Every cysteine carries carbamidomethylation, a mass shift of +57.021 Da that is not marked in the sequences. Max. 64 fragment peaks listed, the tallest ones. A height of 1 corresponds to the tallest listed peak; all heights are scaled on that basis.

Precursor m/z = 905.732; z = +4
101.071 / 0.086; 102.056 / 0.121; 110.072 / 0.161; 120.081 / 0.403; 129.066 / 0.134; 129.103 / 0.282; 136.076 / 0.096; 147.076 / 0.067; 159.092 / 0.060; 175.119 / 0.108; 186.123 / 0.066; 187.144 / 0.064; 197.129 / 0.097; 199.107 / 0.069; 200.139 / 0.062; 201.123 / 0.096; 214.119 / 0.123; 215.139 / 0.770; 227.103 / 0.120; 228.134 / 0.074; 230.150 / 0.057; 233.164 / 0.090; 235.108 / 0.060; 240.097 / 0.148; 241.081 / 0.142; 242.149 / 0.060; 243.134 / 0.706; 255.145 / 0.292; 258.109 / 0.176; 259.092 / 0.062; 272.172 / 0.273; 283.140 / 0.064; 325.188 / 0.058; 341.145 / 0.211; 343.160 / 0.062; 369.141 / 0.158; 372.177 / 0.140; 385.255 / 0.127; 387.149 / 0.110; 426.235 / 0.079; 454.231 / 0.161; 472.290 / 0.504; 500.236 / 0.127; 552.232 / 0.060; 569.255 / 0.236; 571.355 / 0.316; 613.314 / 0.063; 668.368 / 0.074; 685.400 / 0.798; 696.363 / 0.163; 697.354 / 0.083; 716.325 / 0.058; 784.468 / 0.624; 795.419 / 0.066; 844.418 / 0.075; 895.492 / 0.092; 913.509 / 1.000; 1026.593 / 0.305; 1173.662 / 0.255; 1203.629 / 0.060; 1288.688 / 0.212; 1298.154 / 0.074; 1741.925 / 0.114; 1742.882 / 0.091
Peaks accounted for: y1 175.12 | y2 272.17 | y3 385.26 | y4 472.29 | y5 571.36 | y6 685.40 | y7 784.47 | y8 913.51 | y9 1026.59 | y10 1173.66 | y11 1288.69 | y15 1741.93 | b2 243.13 | b3 372.18 | b4 500.24 | b5 613.31 | y2-NH3 255.15 | y4-NH3^2+ 228.13 | y6-NH3 668.37 | y8-H2O 895.49 | b6-H2O 696.36 | a2 215.14 | internal VN-CO 186.12 | internal PE-CO 199.11 | internal SL 201.12 | internal VN 214.12 | internal PE 227.10 | internal TK 230.15 | internal EQ-H2O 240.10 | internal EE-H2O 241.08 | internal QL 242.15 | internal EQ 258.11 | internal EE 259.09 | internal PEN 341.15 | internal NLD 343.16 | internal EEQ-H2O 369.14 | internal EEQ 387.15 | internal PENL 454.23 | internal PENLD 569.26 | internal PENLDF 716.33 | imm(Q) 101.07 | imm(E) 102.06 | imm(H) 110.07 | imm(F) 120.08 | imm(W) 159.09
Suggested sequence: IEEQLTLEKLHEWTKPENLDFIEVNVSLPR, confident, 99%
Calculated monoisotopic mass: 3618.8934 Da | Share of listed intensity explained: 86% | Bond coverage: 16 of 29 | Precursor neutral mass: 3618.899 Da

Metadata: The origin of the sample is Homo sapiens. enzyme=trypsin. Frag. method: HCD.